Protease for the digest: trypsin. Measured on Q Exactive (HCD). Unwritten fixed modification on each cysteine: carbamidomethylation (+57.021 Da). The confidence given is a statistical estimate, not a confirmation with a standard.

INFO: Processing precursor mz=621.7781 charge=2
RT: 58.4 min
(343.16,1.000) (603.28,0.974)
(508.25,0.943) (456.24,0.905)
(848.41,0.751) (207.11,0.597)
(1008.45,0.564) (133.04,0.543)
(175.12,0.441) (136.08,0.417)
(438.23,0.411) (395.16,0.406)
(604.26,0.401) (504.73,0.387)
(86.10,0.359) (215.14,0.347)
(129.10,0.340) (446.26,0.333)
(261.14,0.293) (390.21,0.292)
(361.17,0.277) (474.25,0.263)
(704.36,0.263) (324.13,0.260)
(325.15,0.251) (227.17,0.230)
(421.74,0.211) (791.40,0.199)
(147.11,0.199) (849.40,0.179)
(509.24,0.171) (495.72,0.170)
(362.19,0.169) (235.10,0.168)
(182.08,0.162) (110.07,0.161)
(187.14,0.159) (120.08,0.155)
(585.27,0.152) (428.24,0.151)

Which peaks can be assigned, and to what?
  133.04 C(cam) immonium
  136.08 Y immonium
  175.12 y1
  207.11 a2
  235.10 b2
  390.21 y3
  495.72 y9-H2O++
  504.73 y9++
  704.36 y6
  791.40 y7
  848.41 y8
  1008.45 y9

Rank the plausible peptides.
AYCGSSQVSQR - 99%